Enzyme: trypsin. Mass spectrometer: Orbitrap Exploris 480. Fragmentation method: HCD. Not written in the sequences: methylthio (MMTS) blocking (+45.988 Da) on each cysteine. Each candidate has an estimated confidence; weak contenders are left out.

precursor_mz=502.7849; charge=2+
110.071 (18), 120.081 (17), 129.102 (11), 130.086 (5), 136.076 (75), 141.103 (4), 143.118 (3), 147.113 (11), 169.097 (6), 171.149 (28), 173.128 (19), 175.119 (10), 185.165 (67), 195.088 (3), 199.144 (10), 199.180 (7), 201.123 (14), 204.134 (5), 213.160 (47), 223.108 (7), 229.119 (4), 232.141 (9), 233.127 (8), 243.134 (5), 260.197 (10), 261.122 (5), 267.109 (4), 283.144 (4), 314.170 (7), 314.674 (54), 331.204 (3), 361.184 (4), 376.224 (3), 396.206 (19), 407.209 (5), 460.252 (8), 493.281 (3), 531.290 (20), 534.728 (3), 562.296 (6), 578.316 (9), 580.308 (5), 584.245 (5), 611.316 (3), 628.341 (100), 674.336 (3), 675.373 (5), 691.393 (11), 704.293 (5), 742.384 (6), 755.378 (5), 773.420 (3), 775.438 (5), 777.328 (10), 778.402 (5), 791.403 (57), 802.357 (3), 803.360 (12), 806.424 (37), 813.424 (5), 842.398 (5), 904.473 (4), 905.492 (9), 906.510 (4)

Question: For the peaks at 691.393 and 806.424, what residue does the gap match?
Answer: The interval measures 115.031 and matches aspartate (D), residue mass 115.027.

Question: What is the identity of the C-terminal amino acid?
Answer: K, that is, lysine.

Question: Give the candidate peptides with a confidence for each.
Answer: VVDLGSSSLK
P(correct): 95%

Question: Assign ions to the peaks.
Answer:
  147.113 y1 +K
  260.197 y2 +L
  578.316 y6
  691.393 y7 +L
  806.424 y8 +D
  905.492 y9 +V
  199.144 b2 +VV
  314.170 b3 +D
  129.102 y1-H2O
  130.086 y1-NH3
  171.149 a2
Apparently also in the isolation window: VIYPAVEGR [z=2] - y1 175.119, b2 213.160, y2 232.141, y3 361.184, b3 376.224, y4 460.252, y5 531.290, y6 628.341, y7 791.403